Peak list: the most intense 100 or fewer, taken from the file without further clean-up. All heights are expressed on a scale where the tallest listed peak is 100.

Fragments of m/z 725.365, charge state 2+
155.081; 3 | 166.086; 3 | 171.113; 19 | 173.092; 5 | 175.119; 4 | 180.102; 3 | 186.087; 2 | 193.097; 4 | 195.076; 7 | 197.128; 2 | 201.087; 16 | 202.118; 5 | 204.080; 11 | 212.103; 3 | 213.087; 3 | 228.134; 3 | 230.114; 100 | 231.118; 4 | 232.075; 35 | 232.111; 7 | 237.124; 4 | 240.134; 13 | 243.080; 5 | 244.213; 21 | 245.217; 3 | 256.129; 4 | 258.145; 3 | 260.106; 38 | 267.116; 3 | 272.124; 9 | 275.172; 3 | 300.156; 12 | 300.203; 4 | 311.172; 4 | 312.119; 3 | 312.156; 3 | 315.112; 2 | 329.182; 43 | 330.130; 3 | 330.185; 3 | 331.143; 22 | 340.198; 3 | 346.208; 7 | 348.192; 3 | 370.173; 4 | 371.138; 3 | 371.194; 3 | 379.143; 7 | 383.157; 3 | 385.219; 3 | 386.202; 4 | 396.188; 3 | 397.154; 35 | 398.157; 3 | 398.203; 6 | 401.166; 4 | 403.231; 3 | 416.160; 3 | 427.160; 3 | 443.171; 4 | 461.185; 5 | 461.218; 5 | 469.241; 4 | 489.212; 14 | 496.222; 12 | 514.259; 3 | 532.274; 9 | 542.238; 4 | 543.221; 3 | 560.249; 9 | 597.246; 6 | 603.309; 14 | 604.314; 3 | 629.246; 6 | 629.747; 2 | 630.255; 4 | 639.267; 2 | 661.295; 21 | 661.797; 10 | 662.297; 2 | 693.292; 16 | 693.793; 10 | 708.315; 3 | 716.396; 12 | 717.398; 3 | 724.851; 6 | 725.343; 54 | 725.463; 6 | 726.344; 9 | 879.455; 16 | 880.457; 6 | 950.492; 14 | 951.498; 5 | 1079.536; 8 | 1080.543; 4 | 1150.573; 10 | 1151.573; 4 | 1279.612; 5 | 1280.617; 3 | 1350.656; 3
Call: VAEAEAYLAEQQK
ID confidence: 99%
Also possible: n/a
Modifications: none; Calculated mass: 1448.7147 Da; Matched intensity: 19%; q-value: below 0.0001; Protein match: Calcium-regulated actin-bundling protein C-terminal domain-containing protein (EHI_086690, C4M8Z5); Precursor neutral mass: 1448.715 Da; Order not fixed by the main ion series: Q12-K13
Assignments: 171.113 is b2, 879.455 is y7, 950.492 is y8, 603.309 is y5, 300.156 is b3, 716.396 is y6, 1150.573 is y10, 532.274 is y4, 1079.536 is y9, 880.457 is y7 isotope, 1279.612 is y11, 951.498 is y8 isotope, 1151.573 is y10 isotope, 386.202 is y3-NH3, 1080.543 is y9 isotope, 371.194 is b4, 717.398 is y6 isotope, 275.172 is y2, 403.231 is y3, 604.314 is y5 isotope, 1350.656 is y12, 385.219 is y3-H2O, 258.145 is y2-NH3, 514.259 is y4-H2O, 1280.617 is y11 isotope

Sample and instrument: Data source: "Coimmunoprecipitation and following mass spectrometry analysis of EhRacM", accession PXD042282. Sample: Entamoeba histolytica HM-1:IMSS. Sample details: strain: HM-1:IMSS; material: trophozoites; genotype: empty vector (pEhEx-HA mock); treatment: DSP crosslinking; medium: BIS medium; extract: anti-HA co-immunoprecipitation eluate. Peptides were produced with trypsin as the protease. The peptides were measured on Orbitrap Fusion Lumos.